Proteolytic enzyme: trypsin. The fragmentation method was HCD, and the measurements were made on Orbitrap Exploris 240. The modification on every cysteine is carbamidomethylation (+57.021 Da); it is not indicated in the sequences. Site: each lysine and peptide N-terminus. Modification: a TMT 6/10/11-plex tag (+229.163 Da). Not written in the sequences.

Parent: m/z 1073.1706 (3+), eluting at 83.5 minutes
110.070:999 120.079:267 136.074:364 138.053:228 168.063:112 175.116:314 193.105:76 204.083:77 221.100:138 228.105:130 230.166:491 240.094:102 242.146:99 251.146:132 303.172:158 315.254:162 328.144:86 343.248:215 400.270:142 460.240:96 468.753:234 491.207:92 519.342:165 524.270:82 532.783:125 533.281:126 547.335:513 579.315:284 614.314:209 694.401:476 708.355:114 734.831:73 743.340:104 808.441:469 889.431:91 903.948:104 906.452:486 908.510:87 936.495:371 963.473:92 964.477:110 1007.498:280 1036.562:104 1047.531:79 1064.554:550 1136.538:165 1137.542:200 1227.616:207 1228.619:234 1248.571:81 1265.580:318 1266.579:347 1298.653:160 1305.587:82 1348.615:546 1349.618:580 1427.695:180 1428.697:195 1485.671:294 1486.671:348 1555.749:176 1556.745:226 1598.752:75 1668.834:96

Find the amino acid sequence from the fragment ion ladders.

The precursor at m/z 1073.1706 with charge 3+ has a neutral mass of 3216.490 Da.

y series from the C-terminal end, starting value H2O + H+ (19.018):
y1 175.116: +156.098 = R
y2 303.172: +128.056 = Q
y4 579.315: +276.143 = a gap (could be L/I + Y, in either order)
y5 708.355: +129.040 = E
y7 906.452: +198.097 = a gap (could be P + T, in either order)
y8 1007.498: +101.046 = T
y9 1136.538: +129.040 = E
y10 1265.580: +129.042 = E
Gap between the last y ion and the whole peptide (MH+): 1951.92 = unidentified residues

b series, N-terminal residue first, counted from a proton (1.007):
b1 343.248: +342.241 = L/I with the terminal +229.16
b2 400.270: +57.022 = G
b3 547.335: +147.065 = F
b4 694.401: +147.066 = F
b5 808.441: +114.040 = N
b6 936.495: +128.054 = Q
b7 1064.554: +128.059 = Q
b8 1227.616: +163.062 = Y
b9 1298.653: +71.037 = A
b10 1427.695: +129.042 = E
b11 1555.749: +128.054 = Q
b12 1668.834: +113.085 = L/I

Across the two ladders, b 1668.834 to the complement of y 1265.580: 284.09 = a gap (could be H + M(+15.99), in either order)

The steps fix LGFFNQQYAEQL(284.09 Da)EET(198.097 Da)E(276.143 Da)QR, where a mass stands for residues that they leave open. Leu and Ile weigh the same, so both are written L.

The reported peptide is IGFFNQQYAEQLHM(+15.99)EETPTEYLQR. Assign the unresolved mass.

HM(+15.99) weighs 284.094, for the gap of 284.09.
PT weighs 198.100, for the gap of 198.097.
YL weighs 276.147, for the gap of 276.143.
Total: 3216.539 Da calculated, 3216.490 Da from the precursor.

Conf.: confident, 99%
Annotated peaks: 110.070 -> immonium H | 120.079 -> immonium F | 136.074 -> immonium Y | 175.116 -> y(1) | 230.166 -> whole tag | 242.146 -> internal QL | 251.146 -> internal LH | 303.172 -> y(2) | 315.254 -> a(1) | 328.144 -> internal ETP | 343.248 -> b(1) | 400.270 -> b(2) | 491.207 -> internal PTEY | 519.342 -> a(3) | 547.335 -> b(3) | 579.315 -> y(4) | 694.401 -> b(4) | 708.355 -> y(5) | 808.441 -> b(5) | 889.431 -> y(7)-NH3 | 906.452 -> y(7) | 908.510 -> a(6) | 936.495 -> b(6) | 1007.498 -> y(8) | 1036.562 -> a(7) | 1047.531 -> b(7)-NH3 | 1064.554 -> b(7) | 1136.538 -> y(9) | 1137.542 -> y(9) isotope | 1227.616 -> b(8) | 1228.619 -> b(8) isotope | 1265.580 -> y(10) | 1266.579 -> y(10) isotope | 1298.653 -> b(9) | 1348.615 -> y(11)-CH4SO | 1349.618 -> y(11)-CH4SO isotope | 1427.695 -> b(10) | 1428.697 -> b(10) isotope | 1485.671 -> y(12)-CH4SO | 1486.671 -> y(12)-CH4SO isotope | 1555.749 -> b(11) | 1556.745 -> b(11) isotope | 1598.752 -> y(13)-CH4SO | 1668.834 -> b(12)